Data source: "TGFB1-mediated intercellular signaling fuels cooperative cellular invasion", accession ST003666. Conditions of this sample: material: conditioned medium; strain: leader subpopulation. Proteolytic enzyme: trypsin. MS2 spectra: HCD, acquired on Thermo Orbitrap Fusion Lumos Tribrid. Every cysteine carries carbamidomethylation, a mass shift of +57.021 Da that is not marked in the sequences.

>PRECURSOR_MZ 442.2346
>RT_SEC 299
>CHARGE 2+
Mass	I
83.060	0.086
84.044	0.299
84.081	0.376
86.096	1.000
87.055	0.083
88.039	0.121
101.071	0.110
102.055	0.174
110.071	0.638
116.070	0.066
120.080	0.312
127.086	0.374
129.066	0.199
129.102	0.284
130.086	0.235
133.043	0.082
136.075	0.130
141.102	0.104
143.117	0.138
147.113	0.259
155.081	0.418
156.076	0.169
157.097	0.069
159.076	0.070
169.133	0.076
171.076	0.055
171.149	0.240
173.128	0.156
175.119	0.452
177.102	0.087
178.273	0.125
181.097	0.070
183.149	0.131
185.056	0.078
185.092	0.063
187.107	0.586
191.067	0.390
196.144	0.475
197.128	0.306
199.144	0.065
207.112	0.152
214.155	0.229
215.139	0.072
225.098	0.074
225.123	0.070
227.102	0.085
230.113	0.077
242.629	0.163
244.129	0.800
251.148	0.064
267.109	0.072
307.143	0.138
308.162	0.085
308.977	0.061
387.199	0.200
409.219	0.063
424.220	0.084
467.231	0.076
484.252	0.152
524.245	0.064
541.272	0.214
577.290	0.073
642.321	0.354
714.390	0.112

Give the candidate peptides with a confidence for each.
QITGPPDR (confidence 99%)

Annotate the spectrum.
* 86.10 = imm. L/I
* 175.12 = y1
* 642.32 = y6
* 84.04 = imm. Q-NH3
* 214.16 = a2
* 541.27 = y5
* 387.20 = y3
* 242.63 = y4²⁺
* 484.25 = y4
* 88.04 = imm. D
* 101.07 = a1
* 225.12 = b2-NH3
* 524.25 = y5-NH3

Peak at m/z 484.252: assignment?
m/z: 484.252 | Ion: y4 | Description: the last 4 residues (PPDR), charge 1+